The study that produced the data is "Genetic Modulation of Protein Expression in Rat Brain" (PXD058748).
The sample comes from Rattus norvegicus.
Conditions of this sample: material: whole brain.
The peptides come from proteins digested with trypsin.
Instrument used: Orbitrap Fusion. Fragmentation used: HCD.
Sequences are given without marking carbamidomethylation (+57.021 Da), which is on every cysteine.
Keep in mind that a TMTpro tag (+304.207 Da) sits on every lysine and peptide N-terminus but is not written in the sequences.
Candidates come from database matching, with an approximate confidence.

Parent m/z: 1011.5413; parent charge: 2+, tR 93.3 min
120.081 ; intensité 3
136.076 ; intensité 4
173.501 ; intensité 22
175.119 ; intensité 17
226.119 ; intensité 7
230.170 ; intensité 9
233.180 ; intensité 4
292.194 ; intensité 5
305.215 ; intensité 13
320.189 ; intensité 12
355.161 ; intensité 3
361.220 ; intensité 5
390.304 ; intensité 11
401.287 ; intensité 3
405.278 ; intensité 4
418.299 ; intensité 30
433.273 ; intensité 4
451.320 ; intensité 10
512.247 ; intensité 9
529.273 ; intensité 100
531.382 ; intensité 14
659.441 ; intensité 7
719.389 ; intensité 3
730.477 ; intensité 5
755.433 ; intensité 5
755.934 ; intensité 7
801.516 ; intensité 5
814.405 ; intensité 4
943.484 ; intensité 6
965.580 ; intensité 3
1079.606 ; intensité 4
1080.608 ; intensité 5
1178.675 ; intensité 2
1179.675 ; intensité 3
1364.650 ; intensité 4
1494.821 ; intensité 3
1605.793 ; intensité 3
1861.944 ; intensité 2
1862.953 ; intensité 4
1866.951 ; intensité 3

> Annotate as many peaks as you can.
175.12 (y1), 529.27 (y4), 943.48 (y8), 418.30 (b1), 531.38 (b2), 659.44 (b3), 730.48 (b4), 801.52 (b5), 1079.61 (b7), 1178.68 (b8), 512.25 (y4-NH3), 390.30 (a1), 226.12 (internal-PQ), 355.16 (internal-PQE), 136.08 (imm Y), 305.22 (tag ion), 1080.61 (b7 iso1), 1179.68 (b8 iso1)

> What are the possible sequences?
LIQAAYDVLSDPQER (confidence 0.99)

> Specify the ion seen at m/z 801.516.
The peak at m/z 801.516 is the ion b5, which here means the first 5 residues (LIQAA), charge 1+.

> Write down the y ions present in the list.
y1, y4 and y8.